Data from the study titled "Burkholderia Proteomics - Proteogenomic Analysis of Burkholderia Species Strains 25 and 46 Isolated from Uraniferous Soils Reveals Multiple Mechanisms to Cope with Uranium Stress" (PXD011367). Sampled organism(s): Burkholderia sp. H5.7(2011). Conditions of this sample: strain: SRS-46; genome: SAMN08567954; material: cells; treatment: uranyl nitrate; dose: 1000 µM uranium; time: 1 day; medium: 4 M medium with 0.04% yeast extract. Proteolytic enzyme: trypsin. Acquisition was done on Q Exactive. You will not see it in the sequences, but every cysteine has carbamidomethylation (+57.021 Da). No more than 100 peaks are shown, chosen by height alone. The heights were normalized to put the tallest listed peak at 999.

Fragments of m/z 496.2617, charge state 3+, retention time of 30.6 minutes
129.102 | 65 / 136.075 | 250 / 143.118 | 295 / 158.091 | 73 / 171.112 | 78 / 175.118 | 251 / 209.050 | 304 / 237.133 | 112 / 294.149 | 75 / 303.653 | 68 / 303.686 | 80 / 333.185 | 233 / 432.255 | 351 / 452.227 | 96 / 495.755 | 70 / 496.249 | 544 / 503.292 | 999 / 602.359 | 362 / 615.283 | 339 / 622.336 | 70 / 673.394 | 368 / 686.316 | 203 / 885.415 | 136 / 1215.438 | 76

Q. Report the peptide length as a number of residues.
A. The peptide has 14 residues.

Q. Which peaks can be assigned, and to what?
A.
* 136.075 = imm. Y
* 143.118 = int(AV-CO)
* 158.091 = y1-NH3
* 171.112 = int(AV)
* 175.118 = y1
* 237.133 = b2
* 333.185 = y3
* 432.255 = y4
* 452.227 = b4
* 503.292 = y5
* 602.359 = y6
* 615.283 = b5
* 673.394 = y7
* 686.316 = b6
* 885.415 = b8

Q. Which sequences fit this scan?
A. {"VHTNYAQAVAVTGR": "near certain"}

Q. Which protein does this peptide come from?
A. DNA polymerase I (polA, A0AAQ0FBF8, Burkholderia cepacia), residues 644 to 657; number of other genes with the same peptide: 1.

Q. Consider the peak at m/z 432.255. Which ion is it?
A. m/z 432.255 is labelled y4, which refers to the last 4 residues (VTGR), charge 1+.